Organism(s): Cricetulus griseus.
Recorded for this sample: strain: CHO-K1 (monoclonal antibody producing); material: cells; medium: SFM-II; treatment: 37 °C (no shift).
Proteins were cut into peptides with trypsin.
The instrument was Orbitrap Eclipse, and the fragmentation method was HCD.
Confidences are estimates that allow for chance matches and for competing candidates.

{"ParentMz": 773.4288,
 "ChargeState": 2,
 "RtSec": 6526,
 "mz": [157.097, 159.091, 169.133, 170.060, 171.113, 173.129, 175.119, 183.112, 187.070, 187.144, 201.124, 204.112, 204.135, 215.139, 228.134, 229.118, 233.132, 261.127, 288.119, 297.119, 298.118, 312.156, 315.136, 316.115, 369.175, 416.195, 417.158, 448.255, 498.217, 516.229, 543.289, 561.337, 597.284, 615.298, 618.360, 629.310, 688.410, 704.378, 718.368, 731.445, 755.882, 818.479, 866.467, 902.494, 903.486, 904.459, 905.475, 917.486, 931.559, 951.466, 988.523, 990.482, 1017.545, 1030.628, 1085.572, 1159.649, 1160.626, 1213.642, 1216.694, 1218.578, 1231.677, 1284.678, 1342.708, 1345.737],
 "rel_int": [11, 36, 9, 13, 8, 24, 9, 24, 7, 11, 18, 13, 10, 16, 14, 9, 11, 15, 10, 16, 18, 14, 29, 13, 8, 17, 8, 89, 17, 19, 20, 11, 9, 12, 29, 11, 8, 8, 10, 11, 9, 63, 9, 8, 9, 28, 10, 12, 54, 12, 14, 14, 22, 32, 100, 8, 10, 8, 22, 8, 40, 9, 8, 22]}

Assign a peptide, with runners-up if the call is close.
VTEGEVISLGLPFGK
How sure: firm

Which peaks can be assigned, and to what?
ion	m/z
internal LG	171.113
a2	173.129
b2-18	183.112
internal EG	187.070
b2	201.124
y2	204.135
internal EV	229.118
internal TEG	288.119
b3-18	312.156
internal EGE	316.115
b4-18	369.175
internal TEGE	417.158
y4	448.255
b5-18	498.217
b5	516.229
y5	561.337
b6-18	597.284
b6	615.298
y6	618.360
y7	731.445
y8	818.479
y9	931.559
y10	1030.628
y12	1216.694
y13	1345.737

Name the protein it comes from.
Polypyrimidine tract-binding protein 1 (LOC113838085, A0A8C2LBW3), residues 69 to 83; number of other genes with the same peptide: 12.

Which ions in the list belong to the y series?
y2, y4, y5, y6, y7, y8, y9, y10, y12 and y13.

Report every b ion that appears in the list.
b2, b5 and b6.

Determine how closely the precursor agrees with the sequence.
The m/z should be 773.4298 in theory, so the error is -1.3 ppm.